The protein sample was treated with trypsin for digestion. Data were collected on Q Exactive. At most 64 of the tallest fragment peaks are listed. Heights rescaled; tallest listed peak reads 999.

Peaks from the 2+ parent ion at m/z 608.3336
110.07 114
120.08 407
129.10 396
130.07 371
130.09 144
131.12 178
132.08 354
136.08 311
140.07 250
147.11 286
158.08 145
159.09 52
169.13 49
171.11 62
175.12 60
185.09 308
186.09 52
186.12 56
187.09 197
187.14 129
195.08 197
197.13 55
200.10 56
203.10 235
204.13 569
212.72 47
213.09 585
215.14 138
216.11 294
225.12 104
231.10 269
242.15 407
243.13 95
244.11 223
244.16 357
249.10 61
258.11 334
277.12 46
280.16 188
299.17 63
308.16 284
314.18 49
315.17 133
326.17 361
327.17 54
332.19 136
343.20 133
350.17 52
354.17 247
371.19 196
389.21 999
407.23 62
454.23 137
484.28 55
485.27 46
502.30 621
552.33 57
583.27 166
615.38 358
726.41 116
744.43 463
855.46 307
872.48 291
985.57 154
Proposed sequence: ETLQEILGQGK
Assignment confidence: 99%
Alternatives: none in contention
Modified residues: none
Elemental formula: C52H90N14O19
Share of listed intensity explained: 63%
Cleavages seen: 9 of 10
Residues the ladder does not order: E1-T2
Fragment assignments: y_1-H2O = 129.10, y_1-NH3 = 130.09, y_1 = 147.11, internal-LG = 171.11, internal-GQ = 186.09, y_2-H2O = 186.12, internal-TL-CO = 187.14, internal-TL-H2O = 197.13, a_2 = 203.10, y_2 = 204.13, b_2-H2O = 213.09, internal-TL = 215.14, internal-EI-H2O = 225.12, b_2 = 231.10, internal-LQ = 242.15, internal-EI = 243.13, internal-QE = 258.11, internal-LGQ = 299.17, y_3-H2O = 314.18, y_3-NH3 = 315.17, b_3-H2O = 326.17, y_3 = 332.19, internal-TLQ = 343.20, internal-LQE = 371.19, y_4 = 389.21, b_4-H2O = 454.23, y_9-H2O^2 = 484.28, y_5-NH3 = 485.27, y_5 = 502.30, b_5-H2O = 583.27, y_6 = 615.38, y_7-H2O = 726.41, y_7 = 744.43, y_8-NH3 = 855.46, y_8 = 872.48, y_9 = 985.57